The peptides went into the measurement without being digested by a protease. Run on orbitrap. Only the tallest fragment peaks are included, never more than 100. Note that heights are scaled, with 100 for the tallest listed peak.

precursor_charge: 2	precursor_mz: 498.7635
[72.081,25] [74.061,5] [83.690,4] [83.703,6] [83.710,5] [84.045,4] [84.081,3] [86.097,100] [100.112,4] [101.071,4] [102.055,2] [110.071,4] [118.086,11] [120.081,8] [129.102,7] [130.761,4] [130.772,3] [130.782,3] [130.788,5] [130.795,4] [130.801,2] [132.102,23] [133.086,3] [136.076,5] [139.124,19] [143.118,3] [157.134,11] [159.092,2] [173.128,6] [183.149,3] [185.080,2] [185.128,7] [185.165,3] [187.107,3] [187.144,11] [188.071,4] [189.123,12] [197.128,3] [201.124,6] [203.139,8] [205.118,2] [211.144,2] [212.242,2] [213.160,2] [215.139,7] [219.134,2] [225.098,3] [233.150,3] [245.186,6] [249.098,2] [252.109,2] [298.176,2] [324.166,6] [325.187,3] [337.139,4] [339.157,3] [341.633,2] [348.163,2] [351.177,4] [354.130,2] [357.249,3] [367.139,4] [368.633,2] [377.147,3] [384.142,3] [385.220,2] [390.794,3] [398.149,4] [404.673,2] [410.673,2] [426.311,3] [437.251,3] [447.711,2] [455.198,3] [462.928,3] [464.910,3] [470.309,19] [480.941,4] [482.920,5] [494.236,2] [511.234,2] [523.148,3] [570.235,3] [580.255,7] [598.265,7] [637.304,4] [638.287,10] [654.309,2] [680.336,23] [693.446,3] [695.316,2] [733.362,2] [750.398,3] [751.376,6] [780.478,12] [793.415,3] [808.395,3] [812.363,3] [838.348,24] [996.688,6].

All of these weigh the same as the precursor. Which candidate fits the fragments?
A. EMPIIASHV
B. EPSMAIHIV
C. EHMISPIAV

C, sequence EHMISPIAV. The b and y ion matches total 1 for A, 1 for B and 8 for C.

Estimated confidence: very strong
Annotated peaks: 118.09 -> y(1)+ | 189.12 -> y(2)+ | 398.15 -> b(3)+ | 511.23 -> b(4)+ | 598.27 -> b(5)+ | 695.32 -> b(6)+ | 348.16 -> b(6)++ | 808.40 -> b(7)+ | 249.10 -> b(2)-H2O+ | 580.26 -> b(5)-H2O+ | 339.16 -> b(6)-H2O++ | 102.06 -> a(1)+ | 298.18 -> int(ISP) | 72.08 -> immonium V | 84.05 -> immonium E-H2O | 86.10 -> immonium L/I | 110.07 -> immonium H